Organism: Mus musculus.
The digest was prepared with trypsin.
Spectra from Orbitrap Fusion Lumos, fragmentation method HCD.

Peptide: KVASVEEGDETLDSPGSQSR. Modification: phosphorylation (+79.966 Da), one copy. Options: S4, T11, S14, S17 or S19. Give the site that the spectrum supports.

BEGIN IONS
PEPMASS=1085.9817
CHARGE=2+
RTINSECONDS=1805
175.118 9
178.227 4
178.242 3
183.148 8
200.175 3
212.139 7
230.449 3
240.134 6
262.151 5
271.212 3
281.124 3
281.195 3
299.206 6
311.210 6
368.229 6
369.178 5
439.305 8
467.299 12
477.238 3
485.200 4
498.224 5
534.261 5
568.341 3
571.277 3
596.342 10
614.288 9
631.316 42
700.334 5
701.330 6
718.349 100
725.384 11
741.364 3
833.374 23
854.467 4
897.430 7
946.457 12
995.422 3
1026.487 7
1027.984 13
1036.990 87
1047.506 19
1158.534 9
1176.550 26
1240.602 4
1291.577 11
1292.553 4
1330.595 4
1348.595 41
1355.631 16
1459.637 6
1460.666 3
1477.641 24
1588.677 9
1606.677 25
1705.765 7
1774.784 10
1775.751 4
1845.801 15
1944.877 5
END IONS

Modification at S4 explains y11 at 1176.550, y13 at 1348.595 and y15 at 1606.677; modification at T11 does not. A fit to y7 at 718.349, y11 at 1176.550 and y13 at 1348.595 is obtained with S4 and not with S14. Looking at y6 at 631.316, y7 at 718.349 and y13 at 1348.595, the match is with S4, not with S17. It is on S4, making the peptide KVAS(ph)VEEGDETLDSPGSQSR.

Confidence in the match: confident, 99%
Ion assignments: 175.12 -> y1, 200.18 -> a2, 262.15 -> y2, 271.21 -> a3, 281.20 -> b3-18, 299.21 -> b3, 368.23 -> b4-98, 467.30 -> b5-98, 477.24 -> y4, 534.26 -> y5, 596.34 -> b6-98, 614.29 -> y6-17, 631.32 -> y6, 700.33 -> y7-18, 718.35 -> y7, 725.38 -> b7-98, 833.37 -> y8, 897.43 -> b9-98, 946.46 -> y9, 1036.99 -> precursor-98^2, 1047.51 -> y10, 1158.53 -> y11-18, 1176.55 -> y11, 1240.60 -> b12-98, 1291.58 -> y12, 1330.60 -> y13-18, 1348.60 -> y13, 1355.63 -> b13-98, 1459.64 -> y14-18, 1477.64 -> y14, 1588.68 -> y15-18, 1606.68 -> y15, 1705.77 -> y16, 1774.78 -> y17-98, 1845.80 -> y18-98, 1944.88 -> y19-98